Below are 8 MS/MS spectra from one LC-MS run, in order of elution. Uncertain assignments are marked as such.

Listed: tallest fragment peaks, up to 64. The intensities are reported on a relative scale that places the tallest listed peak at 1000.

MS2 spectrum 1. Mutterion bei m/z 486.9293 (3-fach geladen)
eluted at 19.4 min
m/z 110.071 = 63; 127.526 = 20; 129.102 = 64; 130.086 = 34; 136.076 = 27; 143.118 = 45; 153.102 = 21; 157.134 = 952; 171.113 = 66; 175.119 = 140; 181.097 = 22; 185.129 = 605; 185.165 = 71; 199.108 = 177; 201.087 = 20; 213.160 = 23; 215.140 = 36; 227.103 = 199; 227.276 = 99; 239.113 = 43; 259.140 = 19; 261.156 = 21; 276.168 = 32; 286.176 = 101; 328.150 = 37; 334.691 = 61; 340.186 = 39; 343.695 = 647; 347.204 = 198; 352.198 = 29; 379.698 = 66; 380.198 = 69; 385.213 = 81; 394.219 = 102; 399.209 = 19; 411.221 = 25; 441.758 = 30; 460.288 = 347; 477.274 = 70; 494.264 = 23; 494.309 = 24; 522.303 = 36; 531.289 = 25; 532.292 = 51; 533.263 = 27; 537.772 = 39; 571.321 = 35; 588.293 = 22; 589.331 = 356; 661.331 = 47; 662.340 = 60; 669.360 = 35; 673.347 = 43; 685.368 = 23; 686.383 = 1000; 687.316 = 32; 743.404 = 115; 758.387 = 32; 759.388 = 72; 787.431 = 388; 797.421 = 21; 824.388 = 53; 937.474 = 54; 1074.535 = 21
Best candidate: LGITHLYQGQSNK
Probability correct: 0.90
Explained intensity: 10% | Cleavages seen: 9 of 12 | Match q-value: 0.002
Identified fragments: 110.071 immonium H, 129.102 y1-H2O, 130.086 y1-NH3, 136.076 immonium Y, 143.118 a2, 153.102 b2-H2O, 171.113 b2, 261.156 y2, 494.309 a5, 522.303 b5, 533.263 y5, 537.772 y9 2+, 588.293 y10 2+, 661.331 y6, 673.347 y12 2+, 824.388 y7, 937.474 y8, 1074.535 y9

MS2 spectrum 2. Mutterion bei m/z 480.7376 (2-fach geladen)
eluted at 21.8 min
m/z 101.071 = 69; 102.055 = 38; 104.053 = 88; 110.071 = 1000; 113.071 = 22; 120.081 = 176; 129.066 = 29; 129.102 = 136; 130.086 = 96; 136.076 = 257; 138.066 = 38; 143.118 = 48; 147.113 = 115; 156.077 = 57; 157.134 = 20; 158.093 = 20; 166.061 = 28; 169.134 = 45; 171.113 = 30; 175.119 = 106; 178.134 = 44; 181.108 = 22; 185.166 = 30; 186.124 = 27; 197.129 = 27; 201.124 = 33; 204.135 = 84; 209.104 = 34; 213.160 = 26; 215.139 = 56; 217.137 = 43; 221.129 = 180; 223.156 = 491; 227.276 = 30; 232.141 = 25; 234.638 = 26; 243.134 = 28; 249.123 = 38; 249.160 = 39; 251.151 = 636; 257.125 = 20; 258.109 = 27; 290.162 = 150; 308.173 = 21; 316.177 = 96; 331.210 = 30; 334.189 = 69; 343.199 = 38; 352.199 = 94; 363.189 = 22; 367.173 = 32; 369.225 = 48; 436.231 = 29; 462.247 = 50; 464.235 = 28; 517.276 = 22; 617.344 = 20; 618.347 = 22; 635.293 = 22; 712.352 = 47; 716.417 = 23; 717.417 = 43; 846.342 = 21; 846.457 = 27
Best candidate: TFTFTTDK
Probability correct: 0.60
Identified fragments: 120.081 immonium F, 129.102 y1-H2O, 130.086 y1-NH3, 147.113 y1, 221.129 a2, 249.123 b2, 363.189 y3, 464.235 y4, 712.352 y6

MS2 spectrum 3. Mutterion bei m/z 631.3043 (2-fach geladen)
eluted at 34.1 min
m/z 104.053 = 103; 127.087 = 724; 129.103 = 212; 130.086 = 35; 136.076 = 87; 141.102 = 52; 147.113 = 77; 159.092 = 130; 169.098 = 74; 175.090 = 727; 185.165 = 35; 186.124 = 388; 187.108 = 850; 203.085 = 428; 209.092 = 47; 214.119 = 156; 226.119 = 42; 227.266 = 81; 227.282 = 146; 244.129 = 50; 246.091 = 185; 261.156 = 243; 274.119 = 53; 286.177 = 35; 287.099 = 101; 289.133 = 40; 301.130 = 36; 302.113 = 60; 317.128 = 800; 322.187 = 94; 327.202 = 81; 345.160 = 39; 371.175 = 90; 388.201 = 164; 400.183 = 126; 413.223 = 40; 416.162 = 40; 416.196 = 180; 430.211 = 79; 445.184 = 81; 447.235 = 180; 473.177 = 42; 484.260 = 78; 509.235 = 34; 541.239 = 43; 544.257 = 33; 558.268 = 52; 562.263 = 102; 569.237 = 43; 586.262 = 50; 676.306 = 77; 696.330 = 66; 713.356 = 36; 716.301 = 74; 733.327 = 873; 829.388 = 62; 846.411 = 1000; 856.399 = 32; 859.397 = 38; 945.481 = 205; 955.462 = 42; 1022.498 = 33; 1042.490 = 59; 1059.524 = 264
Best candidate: AMNVLGNDWNK
Probability correct: 0.99
Explained intensity: 71% | Cleavages seen: 9 of 10 | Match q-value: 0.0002
Identified fragments: 104.053 immonium M, 129.103 y1-H2O, 130.086 y1-NH3, 147.113 y1, 159.092 immonium W, 175.090 a2, 186.124 int. NV-CO, 203.085 b2, 214.119 int. NV, 244.129 y2-NH3, 246.091 int. MN, 261.156 y2, 274.119 int. DW-CO, 287.099 int. GND, 289.133 a3, 301.130 int. WN, 302.113 int. DW, 317.128 b3, 327.202 int. NVL, 345.160 int. MNV, 388.201 a4, 400.183 int. LGND, 416.196 b4, 430.211 y3-NH3, 447.235 y3, 473.177 int. GNDW, 544.257 y4-H2O, 562.263 y4, 676.306 y5, 716.301 y6-NH3, 733.327 y6, 829.388 y7-NH3, 846.411 y7, 945.481 y8, 1042.490 y9-NH3, 1059.524 y9

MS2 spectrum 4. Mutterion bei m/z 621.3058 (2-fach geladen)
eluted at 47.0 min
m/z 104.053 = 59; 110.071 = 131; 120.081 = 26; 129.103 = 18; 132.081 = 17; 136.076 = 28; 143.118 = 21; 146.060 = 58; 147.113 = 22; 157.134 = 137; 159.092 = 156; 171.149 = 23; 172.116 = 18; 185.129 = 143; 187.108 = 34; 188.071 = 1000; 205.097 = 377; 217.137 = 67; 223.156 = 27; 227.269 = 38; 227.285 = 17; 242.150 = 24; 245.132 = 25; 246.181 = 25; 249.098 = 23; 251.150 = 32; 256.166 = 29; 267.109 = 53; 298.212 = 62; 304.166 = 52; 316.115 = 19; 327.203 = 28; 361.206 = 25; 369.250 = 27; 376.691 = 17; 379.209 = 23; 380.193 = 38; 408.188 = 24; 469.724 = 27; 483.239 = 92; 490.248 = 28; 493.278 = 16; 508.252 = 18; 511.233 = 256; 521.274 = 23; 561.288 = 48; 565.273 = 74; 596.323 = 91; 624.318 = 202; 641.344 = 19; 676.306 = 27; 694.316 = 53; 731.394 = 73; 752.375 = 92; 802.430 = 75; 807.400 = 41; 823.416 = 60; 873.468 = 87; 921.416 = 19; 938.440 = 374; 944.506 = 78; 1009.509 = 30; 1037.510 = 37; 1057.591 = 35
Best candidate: FGVDAFITGEVS
Probability correct: 0.50
Identified fragments: 120.081 immonium F, 187.108 y2-H2O, 205.097 b2, 304.166 b3, 752.375 y7, 823.416 y8, 938.440 y9, 1037.510 b10

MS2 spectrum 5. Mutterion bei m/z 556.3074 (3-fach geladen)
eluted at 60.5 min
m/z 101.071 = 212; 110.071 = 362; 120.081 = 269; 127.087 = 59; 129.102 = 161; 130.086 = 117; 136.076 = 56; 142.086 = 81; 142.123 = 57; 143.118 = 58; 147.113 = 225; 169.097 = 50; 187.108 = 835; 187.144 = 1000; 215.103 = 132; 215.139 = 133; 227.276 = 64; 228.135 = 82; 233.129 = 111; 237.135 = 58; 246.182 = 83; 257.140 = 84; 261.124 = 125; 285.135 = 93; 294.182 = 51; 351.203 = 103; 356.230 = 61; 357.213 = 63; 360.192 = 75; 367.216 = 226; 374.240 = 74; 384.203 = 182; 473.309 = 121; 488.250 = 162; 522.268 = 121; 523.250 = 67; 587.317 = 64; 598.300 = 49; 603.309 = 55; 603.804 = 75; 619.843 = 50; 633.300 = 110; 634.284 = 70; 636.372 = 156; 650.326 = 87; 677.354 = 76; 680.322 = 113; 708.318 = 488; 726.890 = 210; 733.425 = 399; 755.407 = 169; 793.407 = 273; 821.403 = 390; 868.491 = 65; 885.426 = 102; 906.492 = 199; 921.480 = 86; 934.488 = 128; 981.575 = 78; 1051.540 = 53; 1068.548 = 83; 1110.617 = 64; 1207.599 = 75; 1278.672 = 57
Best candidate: TIVDQELLPYVQVK + a sodium ion in place of a proton (+21.982 Da) (site open)
Probability correct: 0.90
Identified fragments: 101.071 immonium Q, 129.102 y1-H2O, 130.086 y1-NH3, 136.076 immonium Y, 147.113 y1, 187.108 int. VD-CO, 187.144 a2, 215.103 int. VD, 215.139 b2, 228.135 int. VQ, 233.129 int. PY-CO, 246.182 y2, 261.124 int. PY, 356.230 y3-H2O, 357.213 y3-NH3, 360.192 int. PYV, 367.216 y6 2+, 374.240 y3, 473.309 y4, 488.250 int. PYVQ, 587.317 int. PYVQV, 619.843 y10 2+, 636.372 y5, 677.354 y11 2+, 680.322 a6, 708.318 b6, 726.890 y12 2+, 733.425 y6, 793.407 a7, 821.403 b7, 906.492 a8, 934.488 b8, 1110.617 y9

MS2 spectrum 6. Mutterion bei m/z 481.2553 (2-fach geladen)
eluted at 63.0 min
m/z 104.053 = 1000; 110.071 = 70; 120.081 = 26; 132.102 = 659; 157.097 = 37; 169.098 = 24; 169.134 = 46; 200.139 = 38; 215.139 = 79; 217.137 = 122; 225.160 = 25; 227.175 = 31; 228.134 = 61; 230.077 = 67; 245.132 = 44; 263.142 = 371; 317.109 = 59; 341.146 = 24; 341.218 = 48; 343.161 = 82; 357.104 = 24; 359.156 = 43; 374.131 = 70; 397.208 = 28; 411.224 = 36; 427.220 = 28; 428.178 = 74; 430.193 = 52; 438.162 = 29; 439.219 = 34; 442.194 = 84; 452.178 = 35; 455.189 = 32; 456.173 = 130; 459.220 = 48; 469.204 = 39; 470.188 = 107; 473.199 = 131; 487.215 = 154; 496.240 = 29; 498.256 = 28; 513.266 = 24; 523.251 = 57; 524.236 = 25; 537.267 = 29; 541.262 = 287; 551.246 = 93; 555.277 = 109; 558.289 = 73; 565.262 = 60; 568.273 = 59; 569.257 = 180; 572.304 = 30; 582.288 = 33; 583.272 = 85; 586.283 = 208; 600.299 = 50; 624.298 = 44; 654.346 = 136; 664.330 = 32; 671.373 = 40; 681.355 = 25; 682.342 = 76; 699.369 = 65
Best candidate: VGSDNLLMI
Probability correct: 0.99
Explained intensity: 62% | Cleavages seen: 6 of 8 | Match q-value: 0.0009
Identified fragments: 104.053 immonium M, 132.102 y1, 157.097 b2, 200.139 int. NL-CO, 227.175 int. LL, 228.134 int. NL, 230.077 int. DN, 245.132 y2-H2O, 263.142 y2, 317.109 int. SDN, 341.146 b4-H2O, 341.218 int. NLL, 343.161 int. DNL, 359.156 b4, 374.131 int. GSDN, 430.193 int. SDNL, 455.189 b5-H2O, 456.173 b5-NH3, 473.199 b5, 558.289 a6, 568.273 b6-H2O, 569.257 b6-NH3, 586.283 b6, 671.373 a7, 681.355 b7-H2O, 682.342 b7-NH3, 699.369 b7

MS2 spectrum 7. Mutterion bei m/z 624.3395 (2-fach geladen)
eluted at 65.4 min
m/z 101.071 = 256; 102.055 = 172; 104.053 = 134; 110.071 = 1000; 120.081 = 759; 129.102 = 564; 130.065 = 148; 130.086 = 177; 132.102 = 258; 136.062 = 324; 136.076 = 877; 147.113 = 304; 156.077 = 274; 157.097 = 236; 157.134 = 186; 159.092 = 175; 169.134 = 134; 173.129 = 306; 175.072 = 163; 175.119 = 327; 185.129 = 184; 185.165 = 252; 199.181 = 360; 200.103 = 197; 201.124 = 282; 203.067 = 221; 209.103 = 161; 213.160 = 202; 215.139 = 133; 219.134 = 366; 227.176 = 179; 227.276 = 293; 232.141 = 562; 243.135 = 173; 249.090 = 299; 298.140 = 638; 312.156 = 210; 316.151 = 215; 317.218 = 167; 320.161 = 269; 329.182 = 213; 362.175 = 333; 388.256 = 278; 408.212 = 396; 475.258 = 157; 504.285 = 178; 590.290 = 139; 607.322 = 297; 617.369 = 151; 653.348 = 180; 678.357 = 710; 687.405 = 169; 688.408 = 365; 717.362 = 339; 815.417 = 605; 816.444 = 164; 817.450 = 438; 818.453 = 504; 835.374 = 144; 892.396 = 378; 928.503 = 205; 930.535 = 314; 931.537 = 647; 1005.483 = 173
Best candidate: TM[+15.9949]LLQNIAQSI
Probability correct: 0.85
Explained intensity: 13% | Cleavages seen: 6 of 10 | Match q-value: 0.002
Identified fragments: 101.071 immonium Q, 104.053 immonium M, 132.102 y1, 201.124 y2-H2O, 219.134 y2, 249.090 b2, 329.182 y3-H2O, 362.175 b3, 475.258 b4, 717.362 b6

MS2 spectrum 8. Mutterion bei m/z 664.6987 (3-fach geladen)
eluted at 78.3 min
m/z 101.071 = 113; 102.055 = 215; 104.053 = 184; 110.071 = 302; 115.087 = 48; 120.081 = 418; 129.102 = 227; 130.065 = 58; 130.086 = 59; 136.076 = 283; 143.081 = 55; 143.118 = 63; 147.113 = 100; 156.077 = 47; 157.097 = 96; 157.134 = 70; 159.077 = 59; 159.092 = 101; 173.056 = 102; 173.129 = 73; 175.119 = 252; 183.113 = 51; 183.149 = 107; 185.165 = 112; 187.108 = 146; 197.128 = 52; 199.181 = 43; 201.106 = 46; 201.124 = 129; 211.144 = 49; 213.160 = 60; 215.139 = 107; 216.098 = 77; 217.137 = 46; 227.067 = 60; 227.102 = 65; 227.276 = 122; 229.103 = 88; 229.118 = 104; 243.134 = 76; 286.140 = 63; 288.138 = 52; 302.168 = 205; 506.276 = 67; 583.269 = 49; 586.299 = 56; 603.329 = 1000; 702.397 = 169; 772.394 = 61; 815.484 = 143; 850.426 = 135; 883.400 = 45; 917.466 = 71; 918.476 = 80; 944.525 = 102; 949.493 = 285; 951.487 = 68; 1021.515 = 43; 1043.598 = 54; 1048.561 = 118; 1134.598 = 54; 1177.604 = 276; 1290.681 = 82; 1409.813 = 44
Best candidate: [+43.0058]-LMASHPGLVVELVPMVTR
Probability correct: 0.85
Explained intensity: 65% | Cleavages seen: 11 of 17 | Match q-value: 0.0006
Identified fragments: 102.055 immonium E, 104.053 immonium M, 110.071 immonium H, 129.102 a1, 157.097 b1, 159.077 int. AS, 173.129 int. VT-CO, 175.119 y1, 183.113 int. VT-H2O, 185.165 int. LV-CO, 197.128 int. VP, 201.106 int. PM-CO, 201.124 int. VT, 213.160 int. LV, 215.139 int. EL-CO, 229.103 int. PM, 229.118 int. VE, 243.134 int. EL, 288.138 b2, 302.168 y5 2+, 506.276 y4, 583.269 b5, 586.299 y5-NH3, 603.329 y5, 702.397 y6, 815.484 y7, 850.426 b8, 944.525 y8, 949.493 b9, 1043.598 y9, 1048.561 b10, 1177.604 b11, 1290.681 b12, 1409.813 y13

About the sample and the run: Protease for the digest: trypsin. Frag. method: HCD.